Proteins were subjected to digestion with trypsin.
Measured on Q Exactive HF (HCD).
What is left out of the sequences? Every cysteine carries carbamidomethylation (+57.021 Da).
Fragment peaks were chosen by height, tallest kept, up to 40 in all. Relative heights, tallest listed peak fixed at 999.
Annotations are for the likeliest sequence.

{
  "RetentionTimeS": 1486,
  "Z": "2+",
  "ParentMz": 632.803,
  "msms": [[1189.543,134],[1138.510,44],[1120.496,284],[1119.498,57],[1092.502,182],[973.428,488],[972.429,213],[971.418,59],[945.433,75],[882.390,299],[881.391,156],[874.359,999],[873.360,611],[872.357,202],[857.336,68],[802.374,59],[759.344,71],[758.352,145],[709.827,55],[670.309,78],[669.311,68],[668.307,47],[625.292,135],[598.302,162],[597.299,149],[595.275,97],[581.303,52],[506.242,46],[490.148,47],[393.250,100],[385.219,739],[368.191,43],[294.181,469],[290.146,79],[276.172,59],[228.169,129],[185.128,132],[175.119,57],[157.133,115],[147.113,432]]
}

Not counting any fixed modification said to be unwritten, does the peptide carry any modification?
Modifications to report: none.

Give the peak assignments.
147.113 y1 +K
294.181 y2 +F
393.250 y3 +V
668.307 y5 +CD
385.219 b3 +RID
597.299 b5 +PD
872.357 b7 +CD
971.418 b8 +V
276.172 y2-H2O
368.191 b3-NH3
290.146 b5-H2O++

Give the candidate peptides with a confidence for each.
1. RIDPDCDVFK - almost certain

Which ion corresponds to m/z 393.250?
m/z 393.250 represents y3, namely the last 3 residues (VFK), charge 1+.

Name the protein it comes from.
Kazal-like domain-containing protein (A0A3Q2LLY5), residues 34 to 43.